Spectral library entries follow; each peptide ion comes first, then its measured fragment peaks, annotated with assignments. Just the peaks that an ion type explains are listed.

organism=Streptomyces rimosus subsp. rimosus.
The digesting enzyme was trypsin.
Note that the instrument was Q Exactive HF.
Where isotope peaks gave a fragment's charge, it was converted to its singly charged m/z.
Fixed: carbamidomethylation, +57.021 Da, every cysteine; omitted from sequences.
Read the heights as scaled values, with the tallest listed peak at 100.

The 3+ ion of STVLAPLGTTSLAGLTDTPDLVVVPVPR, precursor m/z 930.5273
-----
197.1289 | 4 internal-VP;
201.1236 | 3 internal-TV;
213.0874 | 13 internal-PD;
213.1599 | 7 internal-VL;
217.0822 | 5 internal-TD;
255.1456 | 6 y2-NH3;
268.1664 | 3 internal-PLG;
270.1452 | 30 b3-H2O;
284.1962 | 5 internal-VLA;
288.1560 | 20 b3;
326.1713 | 13 internal-PDL;
369.2142 | 6 internal-PLGT;
383.2308 | 4 b4-H2O;
401.2411 | 15 b4;
425.2396 | 8 internal-PDLV;
444.2824 | 8 a5;
454.2670 | 14 b5-H2O;
468.2943 | 71 y4;
472.2790 | 13 b5;
524.3083 | 5 internal-PDLVV;
557.2974 | 3 internal-PLGTTS;
567.3631 | 43 y5;
666.4312 | 52 y6;
765.5023 | 25 y7;
878.5896 | 21 y8;
993.6147 | 7 y9;
1028.5730 | 4 b11;
1090.6658 | 100 y10;
1141.6581 | 6 b12;
1191.7159 | 21 y11;
1288.7216 | 4 y12-H2O;
1306.7283 | 39 y12;
1389.7754 | 4 y13-H2O;
1407.7860 | 36 y13;
1520.8748 | 4 y14;
1559.8777 | 4 y15-H2O;
1577.8938 | 24 y15;
1630.9106 | 5 y16-H2O;
1648.9260 | 17 y16;
2300.2969 | 4 y23-H2O;
2318.3052 | 4 y23
-----
Probability: 99%

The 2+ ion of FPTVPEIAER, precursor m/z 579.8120
-----
84.0454 | 4 imm. E-H2O;
86.0974 | 62 imm. L/I;
102.0558 | 4 imm. E;
112.0878 | 3 imm. R-NH3;
120.0815 | 28 imm. F;
157.1342 | 2 internal-IA-CO;
158.0927 | 3 y1-NH3;
169.1343 | 3 internal-VP-CO;
171.1135 | 16 internal-PT-CO;
173.1291 | 5 internal-TV-CO;
175.1197 | 21 y1;
181.0976 | 14 internal-PT-H2O;
183.1137 | 3 internal-TV-H2O;
185.1297 | 2 internal-IA;
197.1292 | 4 internal-VP;
199.1085 | 15 internal-PT;
201.1243 | 4 internal-TV;
217.1350 | 10 a2;
227.1035 | 12 internal-PE;
245.1294 | 9 b2;
280.1668 | 13 internal-PTV-H2O;
298.1756 | 5 internal-PTV;
328.1668 | 14 b3-H2O;
340.1909 | 3 internal-PEI;
346.1772 | 17 b3;
427.2359 | 4 b4-H2O;
488.2860 | 7 y4;
617.3295 | 5 y5;
697.3526 | 3 y6-NH3;
714.3804 | 100 y6;
813.4498 | 12 y7;
914.4985 | 28 y8;
1011.5560 | 10 y9
-----
Probability: 99%

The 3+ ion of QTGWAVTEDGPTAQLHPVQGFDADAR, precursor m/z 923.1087
-----
201.1237 | 2 internal-VT;
202.1190 | 3 a2;
212.1035 | 4 b2-H2O;
213.0868 | 3 b2-NH3;
230.1140 | 11 b2;
244.1086 | 6 internal-GW;
246.1568 | 41 y2;
269.1266 | 3 b3-H2O;
287.1353 | 7 b3;
315.1457 | 4 internal-GWA;
345.1560 | 4 internal-TGW;
416.1943 | 6 internal-TGWA;
431.1946 | 2 y8-H2O^2;
432.2217 | 12 y4;
445.2229 | 4 a4;
455.2054 | 3 b4-H2O;
456.1887 | 27 b4-NH3;
473.2165 | 2 b4;
526.2419 | 4 b5-H2O;
527.2271 | 19 b5-NH3;
544.2529 | 6 b5;
547.2496 | 2 y5;
625.3116 | 4 b6-H2O;
626.2980 | 4 b6-NH3;
751.3348 | 7 y7;
879.3925 | 6 y8;
978.4672 | 5 y9;
1003.9739 | 2 y19-NH3^2;
1054.0061 | 5 y20-H2O^2;
1075.5201 | 100 y10;
1212.5804 | 38 y11;
1260.6034 | 2 y24-H2O^2;
1269.6062 | 2 y24^2;
1325.6650 | 15 y12;
1424.6586 | 2 b14-H2O;
1453.7266 | 5 y13;
1524.7550 | 2 y14;
1537.7258 | 3 b15-H2O;
1761.8632 | 5 y17-H2O;
1779.8816 | 45 y17;
1894.9113 | 18 y18;
2023.9558 | 10 y19;
2125.0017 | 48 y20;
2224.0740 | 25 y21;
2277.1074 | 3 y22-H2O;
2295.1067 | 25 y22;
2538.2297 | 4 y24
-----
Probability: 99%

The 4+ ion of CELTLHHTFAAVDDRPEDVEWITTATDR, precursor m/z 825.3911
-----
262.0857 | 24 a2;
275.1254 | 5 internal-HH;
290.0808 | 29 b2;
352.1983 | 4 internal-TLH;
391.1943 | 6 y3;
403.1645 | 9 b3;
462.2316 | 15 y4;
486.2000 | 5 b4-H2O;
504.2107 | 4 b4;
563.2791 | 26 y5;
664.3260 | 88 y6;
726.3558 | 6 a6;
754.3541 | 10 b6;
777.4119 | 25 y7;
891.4141 | 10 b7;
959.9471 | 7 y16^2;
963.4887 | 17 y8;
974.4542 | 7 b8-H2O;
992.4622 | 9 b8;
1092.5310 | 7 y9;
1111.5328 | 6 a9;
1139.5264 | 5 b9;
1191.6018 | 14 y10;
1192.5583 | 4 b10-H2O;
1204.5835 | 38 y21^2;
1210.5692 | 12 b10;
1263.5931 | 6 b11-H2O;
1273.1111 | 11 y22^2;
1281.6067 | 10 b11;
1495.7032 | 5 b13;
1532.7164 | 4 y13;
1688.8239 | 18 y14;
1803.8524 | 53 y15;
2017.9491 | 21 y17;
2088.9834 | 25 y18;
2107.9502 | 26 b18;
2160.0195 | 48 y19;
2207.0232 | 14 b19;
2307.0884 | 48 y20;
2318.0469 | 23 b20-H2O;
2336.0610 | 100 b20;
2408.1284 | 37 y21;
2494.1604 | 12 a21;
2504.1335 | 12 b21-H2O;
2522.1455 | 34 b21;
2545.1929 | 10 y22;
2664.2354 | 9 y23-H2O;
2682.2559 | 17 y23;
2795.3413 | 4 y24;
2991.4585 | 19 y26-H2O;
3009.4724 | 40 y26;
3120.5010 | 9 y27-H2O;
3138.5049 | 10 y27
-----
Probability: 99%

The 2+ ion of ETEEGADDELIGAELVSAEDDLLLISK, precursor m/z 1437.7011
-----
213.0876 | 4 b2-H2O;
231.0979 | 3 b2;
234.1454 | 14 y2;
259.0926 | 4 internal-EE;
298.1046 | 3 internal-EEG-H2O;
316.1149 | 4 internal-EEG;
342.1302 | 7 b3-H2O;
347.2299 | 12 y3;
358.1607 | 4 internal-DEL;
359.1202 | 3 internal-GADD;
360.1042 | 3 internal-DDE;
360.1422 | 3 b3;
373.1342 | 4 internal-EGAD;
460.3142 | 19 y4;
471.1743 | 5 b4-H2O;
473.1873 | 5 internal-DDEL;
489.1815 | 3 b4;
528.1970 | 9 b5-H2O;
573.3987 | 11 y5;
686.4830 | 11 y6;
732.2687 | 4 b7;
801.5099 | 9 y7;
829.2864 | 8 b8-H2O;
847.2969 | 7 b8;
916.5367 | 8 y8;
958.3262 | 15 b9-H2O;
976.3412 | 12 b9;
1045.5844 | 9 y9;
1071.4103 | 14 b10-H2O;
1089.4248 | 15 b10;
1116.6200 | 11 y10;
1184.4961 | 5 b11-H2O;
1202.5094 | 6 b11;
1203.6536 | 47 y11;
1302.7207 | 20 y12;
1330.5714 | 3 b13;
1415.8049 | 20 y13;
1544.8457 | 21 y14;
1615.8801 | 15 y15;
1654.8864 | 6 y16-H2O;
1672.9043 | 100 y16;
1785.9890 | 37 y17;
1899.0740 | 12 y18;
2143.1453 | 5 y20;
2258.1716 | 6 y21
-----
Probability: 99%